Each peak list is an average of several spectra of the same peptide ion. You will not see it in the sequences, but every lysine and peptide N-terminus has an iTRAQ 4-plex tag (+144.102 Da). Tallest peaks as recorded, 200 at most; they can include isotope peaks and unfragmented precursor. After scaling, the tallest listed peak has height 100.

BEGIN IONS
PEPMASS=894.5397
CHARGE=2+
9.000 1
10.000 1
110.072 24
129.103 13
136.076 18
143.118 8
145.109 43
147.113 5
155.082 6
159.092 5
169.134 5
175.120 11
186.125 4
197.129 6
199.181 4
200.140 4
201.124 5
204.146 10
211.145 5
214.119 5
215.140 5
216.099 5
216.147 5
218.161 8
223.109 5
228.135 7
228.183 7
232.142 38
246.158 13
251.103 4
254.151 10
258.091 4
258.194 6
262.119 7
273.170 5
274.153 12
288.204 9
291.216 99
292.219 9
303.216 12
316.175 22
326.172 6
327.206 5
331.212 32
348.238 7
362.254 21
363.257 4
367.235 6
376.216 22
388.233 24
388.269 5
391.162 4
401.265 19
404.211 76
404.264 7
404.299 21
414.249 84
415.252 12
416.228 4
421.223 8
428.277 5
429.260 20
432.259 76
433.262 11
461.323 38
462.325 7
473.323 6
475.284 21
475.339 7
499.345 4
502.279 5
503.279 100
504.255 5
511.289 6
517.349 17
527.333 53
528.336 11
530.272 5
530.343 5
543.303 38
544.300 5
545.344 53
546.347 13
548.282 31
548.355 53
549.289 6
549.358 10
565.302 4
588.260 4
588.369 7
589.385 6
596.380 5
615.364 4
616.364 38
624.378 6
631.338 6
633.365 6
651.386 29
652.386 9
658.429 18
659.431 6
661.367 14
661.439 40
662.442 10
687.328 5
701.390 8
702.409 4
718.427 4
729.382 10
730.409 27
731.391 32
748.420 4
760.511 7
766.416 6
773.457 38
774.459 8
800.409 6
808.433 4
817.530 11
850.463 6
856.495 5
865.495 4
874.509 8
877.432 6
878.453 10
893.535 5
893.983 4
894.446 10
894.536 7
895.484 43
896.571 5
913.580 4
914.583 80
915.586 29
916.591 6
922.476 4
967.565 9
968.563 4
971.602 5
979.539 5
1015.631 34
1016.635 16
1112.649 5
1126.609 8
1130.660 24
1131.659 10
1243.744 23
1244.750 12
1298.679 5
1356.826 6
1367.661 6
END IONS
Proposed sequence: SVTIIDTPGVLSGIK - near certain, 99%
Modified residues: only the fixed ones | Elemental formula: C75[13C]6H142N18[15N]2O24 | Monoisotopic mass: 1787.0648 Da | Order not fixed by the main ion series: none
Identified fragments: 145.109 [tag ion], 155.082 [int. PG], 197.129 [int. TI-18], 201.124 [int. VT], 204.146 [a1], 215.140 [int. TI], 232.142 [b1], 254.151 [int. PGV], 291.216 [y1], 292.219 [y1 M+1], 303.216 [a2], 331.212 [b2], 367.235 [int. PGVL], 404.264 [a3], 404.299 [y2], 414.249 [b3-18], 415.252 [b3-18 M+1], 432.259 [b3], 433.262 [b3 M+1], 461.323 [y3], 462.325 [y3 M+1], 511.289 [int. PGVLSG], 517.349 [a4], 527.333 [b4-18], 528.336 [b4-18 M+1], 530.343 [y4-18], 545.344 [b4], 546.347 [b4 M+1], 548.355 [y4], 549.358 [y4 M+1], 658.429 [b5], 659.431 [b5 M+1], 661.439 [y5], 662.442 [y5 M+1], 760.511 [y6], 773.457 [b6], 774.459 [b6 M+1], 817.530 [y7], 856.495 [b7-18], 874.509 [b7], 894.536 [prec^2+], 896.571 [y8-18], 914.583 [y8], 915.586 [y8 M+1], 916.591 [y8 M+2], 1015.631 [y9], 1016.635 [y9 M+1], 1112.649 [y10-18], 1130.660 [y10], 1131.659 [y10 M+1], 1243.744 [y11], 1244.750 [y11 M+1], 1356.826 [y12]

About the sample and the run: The biological source of the sample is Plasmodium falciparum. MS/MS fragmentation: HCD.